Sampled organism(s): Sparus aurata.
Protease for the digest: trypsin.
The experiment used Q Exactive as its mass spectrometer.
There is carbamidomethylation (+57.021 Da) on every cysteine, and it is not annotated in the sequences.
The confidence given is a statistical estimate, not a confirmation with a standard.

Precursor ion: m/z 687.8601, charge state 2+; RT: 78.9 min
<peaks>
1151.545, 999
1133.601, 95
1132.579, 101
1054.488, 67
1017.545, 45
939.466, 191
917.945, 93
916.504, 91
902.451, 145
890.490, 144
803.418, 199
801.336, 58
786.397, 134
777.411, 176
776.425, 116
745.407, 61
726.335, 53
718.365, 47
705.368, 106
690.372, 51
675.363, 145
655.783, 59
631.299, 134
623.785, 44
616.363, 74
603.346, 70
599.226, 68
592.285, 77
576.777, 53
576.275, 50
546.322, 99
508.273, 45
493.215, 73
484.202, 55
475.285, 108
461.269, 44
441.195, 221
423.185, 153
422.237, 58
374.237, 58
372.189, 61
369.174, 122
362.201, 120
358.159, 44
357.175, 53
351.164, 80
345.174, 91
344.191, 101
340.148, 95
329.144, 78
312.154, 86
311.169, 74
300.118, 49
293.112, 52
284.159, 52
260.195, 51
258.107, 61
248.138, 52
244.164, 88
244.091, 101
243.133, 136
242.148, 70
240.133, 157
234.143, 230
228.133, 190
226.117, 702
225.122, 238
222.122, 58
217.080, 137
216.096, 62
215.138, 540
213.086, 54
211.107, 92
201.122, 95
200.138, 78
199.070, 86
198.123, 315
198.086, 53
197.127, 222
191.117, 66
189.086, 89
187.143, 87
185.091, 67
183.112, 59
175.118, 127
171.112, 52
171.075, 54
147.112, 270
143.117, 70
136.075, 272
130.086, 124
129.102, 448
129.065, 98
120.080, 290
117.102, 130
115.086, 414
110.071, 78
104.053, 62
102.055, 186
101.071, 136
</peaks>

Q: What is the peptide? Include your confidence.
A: ELDTIQEAIQSK
Probability: 99%

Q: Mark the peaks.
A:
101.071	imm(Q)
102.055	a1
129.102	y1-H2O
130.086	y1-NH3
147.112	y1
215.138	a2
225.122	b2-H2O
234.143	y2
243.133	b2
329.144	internal QEA
340.148	b3-H2O
344.191	y3-H2O
345.174	y3-NH3
358.159	b3
362.201	y3
441.195	b4-H2O
475.285	y4
546.322	y5
675.363	y6
786.397	y7-NH3
803.418	y7
916.504	y8
1017.545	y9
1132.579	y10

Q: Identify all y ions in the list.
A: y1, y2, y3, y4, y5, y6, y7, y8, y9 and y10.